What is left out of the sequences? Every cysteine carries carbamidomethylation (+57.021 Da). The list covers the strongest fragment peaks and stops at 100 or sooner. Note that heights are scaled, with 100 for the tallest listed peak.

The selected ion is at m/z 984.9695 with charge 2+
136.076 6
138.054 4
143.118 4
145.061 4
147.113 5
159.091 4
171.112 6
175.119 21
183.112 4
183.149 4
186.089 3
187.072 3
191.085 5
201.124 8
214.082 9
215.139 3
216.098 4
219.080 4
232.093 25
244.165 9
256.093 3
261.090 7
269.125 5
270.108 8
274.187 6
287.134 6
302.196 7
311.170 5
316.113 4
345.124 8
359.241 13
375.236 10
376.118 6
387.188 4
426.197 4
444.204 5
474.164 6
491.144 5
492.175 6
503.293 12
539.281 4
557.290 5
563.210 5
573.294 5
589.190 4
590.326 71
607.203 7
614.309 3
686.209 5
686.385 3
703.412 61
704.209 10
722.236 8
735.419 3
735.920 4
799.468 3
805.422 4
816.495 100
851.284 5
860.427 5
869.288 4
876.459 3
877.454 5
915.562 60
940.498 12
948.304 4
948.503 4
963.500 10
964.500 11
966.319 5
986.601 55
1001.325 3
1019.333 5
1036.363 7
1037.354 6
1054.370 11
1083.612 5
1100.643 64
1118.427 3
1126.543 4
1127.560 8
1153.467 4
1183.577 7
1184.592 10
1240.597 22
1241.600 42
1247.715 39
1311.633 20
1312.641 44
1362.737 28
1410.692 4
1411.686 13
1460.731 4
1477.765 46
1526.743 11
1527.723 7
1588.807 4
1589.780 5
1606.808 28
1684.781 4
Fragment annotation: 175.119 y1, 274.187 y2, 375.236 y3, 503.293 y4, 590.326 y5, 703.412 y6, 816.495 y7, 915.562 y8, 986.601 y9, 1100.643 y10, 1247.715 y11, 1362.737 y12, 1477.765 y13, 1606.808 y14, 145.061 b2, 232.093 b3, 492.175 b5, 607.203 b6, 722.236 b7, 1054.370 b10, 573.294 y5-NH3, 686.385 y6-NH3, 799.468 y7-NH3, 1083.612 y10-NH3, 1460.731 y13-NH3, 1588.807 y14-H2O, 1589.780 y14-NH3, 860.427 y15-H2O^2, 214.082 b3-H2O, 345.124 b4-H2O, 474.164 b5-H2O, 589.190 b6-H2O, 851.284 b8-H2O, 966.319 b9-NH3, 1036.363 b10-H2O, 1037.354 b10-NH3, 143.118 internal-AV-CO, 171.112 internal-AV, 183.112 internal-LS-H2O, 186.089 internal-NA, 191.085 internal-SM-CO, 201.124 internal-LS, 216.098 internal-SQ, 219.080 internal-SM, 261.090 internal-ME, 376.118 internal-MED, 491.144 internal-MEDD
Putative peptide: SGSMEDDFNAVLLSQTVR, probability 99%
Modified residues: none | Calculated mass: 1967.9259 Da | Precursor mass error: -0.7 ppm

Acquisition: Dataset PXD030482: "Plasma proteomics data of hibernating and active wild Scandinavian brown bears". Sampled organism(s): Ursus arctos arctos. Conditions of this sample: material: blood plasma (EDTA); extract: 50K MWCO filter permeate. Enzymatic digestion was performed using trypsin. Acquisition: HCD on Q Exactive HF.